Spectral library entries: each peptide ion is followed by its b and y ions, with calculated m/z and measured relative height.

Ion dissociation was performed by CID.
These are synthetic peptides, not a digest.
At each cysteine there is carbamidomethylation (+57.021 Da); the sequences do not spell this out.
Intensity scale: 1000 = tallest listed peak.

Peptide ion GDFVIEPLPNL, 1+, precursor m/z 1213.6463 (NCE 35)
[343.198:70] [y3]
[456.282:10] [y4]
[532.277:30] [b5]
[553.334:570] [y5]
[661.319:90] [b6]
[682.377:160] [y6]
[758.372:70] [b7]
[795.461:80] [y7]
[871.456:1000] [b8]
[894.529:30] [y8]
[968.509:20] [b9]
[1041.598:30] [y9]
[1082.552:260] [b10]
[1156.625:20] [y10]

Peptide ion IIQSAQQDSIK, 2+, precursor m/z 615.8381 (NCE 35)
[227.175:130] [b2]
[260.197:20] [y2]
[347.229:80] [y3]
[355.234:220] [b3]
[359.690:20] [y6++]
[395.209:20] [y7++]
[442.266:50] [b4]
[462.256:150] [y4]
[502.754:1000] [y9++]
[513.303:120] [b5]
[559.296:150] [y10++]
[590.314:190] [y5]
[641.362:60] [b6]
[718.373:390] [y6]
[769.420:60] [b7]
[789.410:180] [y7]
[876.442:650] [y8]
[884.447:50] [b8]
[971.479:40] [b9]
[1004.501:390] [y9]
[1084.563:90] [b10]
[1117.585:10] [y10]

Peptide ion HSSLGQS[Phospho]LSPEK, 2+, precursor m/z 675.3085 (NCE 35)
[225.098:430] [b2]
[276.155:290] [y2]
[305.651:50] [b6++]
[312.130:200] [b3]
[373.208:980] [y3]
[389.150:100] [b7++]
[425.214:240] [b4]
[434.694:130] [y7++]
[445.692:110] [b8++]
[460.240:160] [y4]
[463.205:150] [y8++]
[482.236:220] [b5]
[489.208:60] [b9++]
[519.747:50] [y9++]
[537.734:90] [b10++]
[563.263:100] [y10++]
[573.324:210] [y5]
[602.256:350] [b11++]
[606.779:200] [y11++]
[610.294:710] [b6]
[740.323:270] [y6]
[777.293:80] [b7]
[868.381:60] [y7]
[890.377:140] [b8]
[925.403:440] [y8]
[977.409:110] [b9]
[1038.487:320] [y9]
[1074.462:130] [b10]
[1125.519:1000] [y10]
[1203.504:380] [b11]
[1212.551:350] [y11]

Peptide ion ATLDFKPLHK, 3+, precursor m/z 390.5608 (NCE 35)
[173.092:120] [b2]
[247.658:20] [y4++]
[338.687:20] [b6++]
[401.203:70] [b4]
[442.753:110] [y7++]
[494.309:120] [y4]
[499.295:1000] [y8++]
[512.285:20] [b9++]
[549.819:190] [y9++]

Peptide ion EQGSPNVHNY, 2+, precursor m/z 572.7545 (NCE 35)
[182.081:23] [y1]
[258.108:23] [b2]
[296.124:114] [y2]
[372.177:45] [y6++]
[402.162:295] [b4]
[425.196:68] [b8++]
[433.183:1000] [y3]
[482.218:295] [b9++]
[508.233:45] [y9++]
[532.251:205] [y4]
[613.258:68] [b6]
[646.294:45] [y5]
[712.326:341] [b7]
[743.347:750] [y6]
[849.385:91] [b8]
[963.428:68] [b9]